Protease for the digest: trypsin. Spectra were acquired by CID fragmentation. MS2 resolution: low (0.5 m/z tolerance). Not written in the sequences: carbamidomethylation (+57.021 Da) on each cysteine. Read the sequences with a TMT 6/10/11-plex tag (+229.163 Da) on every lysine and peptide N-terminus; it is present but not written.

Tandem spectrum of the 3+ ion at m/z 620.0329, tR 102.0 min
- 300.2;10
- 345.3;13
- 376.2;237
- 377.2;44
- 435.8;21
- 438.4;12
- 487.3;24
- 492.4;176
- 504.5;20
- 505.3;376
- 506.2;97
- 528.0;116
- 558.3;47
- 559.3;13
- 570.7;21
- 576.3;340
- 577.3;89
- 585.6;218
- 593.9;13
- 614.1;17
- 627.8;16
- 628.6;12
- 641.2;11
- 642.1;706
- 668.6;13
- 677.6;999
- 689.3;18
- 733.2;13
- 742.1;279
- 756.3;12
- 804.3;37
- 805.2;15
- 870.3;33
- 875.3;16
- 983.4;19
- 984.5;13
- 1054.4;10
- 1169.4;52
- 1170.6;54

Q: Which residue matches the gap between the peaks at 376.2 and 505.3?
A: Between the peaks lies a gap of 129.1, matching glutamate (E), for which the residue mass is 129.0.

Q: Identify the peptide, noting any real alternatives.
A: LNIWNIADIAEK
Match probability: 99%

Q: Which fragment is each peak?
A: 376.2 is y1; 505.3 is y2; 576.3 is y3; 804.3 is y5; 870.3 is b5; 435.8 is b5 2+; 492.4 is b6 2+; 528.0 is b7 2+; 1169.4 is b8; 585.6 is b8 2+; 642.1 is b9 2+; 677.6 is b10 2+; 742.1 is b11 2+; 487.3 is y2-H2O; 558.3 is y3-H2O; 377.2 is y1 isotope; 506.2 is y2 isotope; 559.3 is y3-H2O isotope; 577.3 is y3 isotope; 805.2 is y5 isotope

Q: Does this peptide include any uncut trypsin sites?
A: No missed cleavages.

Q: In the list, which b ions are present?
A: b5, b6, b7, b8, b9, b10 and b11.

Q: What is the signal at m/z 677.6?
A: At m/z 677.6 the ion is b10 2+, which denotes the first 10 residues (LNIWNIADIA), charge 2+.